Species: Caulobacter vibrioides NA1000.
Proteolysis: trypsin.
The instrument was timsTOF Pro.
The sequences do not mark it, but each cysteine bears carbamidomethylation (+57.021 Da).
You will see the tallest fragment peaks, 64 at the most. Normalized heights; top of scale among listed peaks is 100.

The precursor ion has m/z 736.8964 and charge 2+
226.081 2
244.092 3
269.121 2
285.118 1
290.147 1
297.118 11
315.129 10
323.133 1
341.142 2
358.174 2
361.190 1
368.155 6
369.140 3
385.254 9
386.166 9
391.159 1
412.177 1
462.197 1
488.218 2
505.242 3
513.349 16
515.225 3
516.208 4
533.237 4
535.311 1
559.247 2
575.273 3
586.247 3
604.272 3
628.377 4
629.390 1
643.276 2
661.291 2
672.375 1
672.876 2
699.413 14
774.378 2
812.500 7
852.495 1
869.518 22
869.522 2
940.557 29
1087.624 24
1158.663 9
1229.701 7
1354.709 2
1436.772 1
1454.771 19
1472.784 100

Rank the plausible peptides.
ENAAFAGLADKPIR, 99%

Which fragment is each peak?
y3 385.254 | y4 513.349 | y5 628.377 | y6 699.413 | y7 812.500 | y8 869.522 | y9 940.557 | y10 1087.624 | y11 1158.663 | y12 1229.701 | y13^2 672.375 | b2 244.092 | b3 315.129 | b4 386.166 | b5 533.237 | b6 604.272 | b7 661.291 | b8 774.378 | y8-NH3 852.495 | y10-H2O^2 535.311 | b2-H2O 226.081 | b3-H2O 297.118 | b4-H2O 368.155 | b4-NH3 369.140 | b5-H2O 515.225 | b5-NH3 516.208 | b7-H2O 643.276 | a4 358.174 | a5 505.242 | prec 1472.784 | AAF internal 290.147 | y13^2 iso1 672.876

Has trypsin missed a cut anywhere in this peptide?
No site was missed.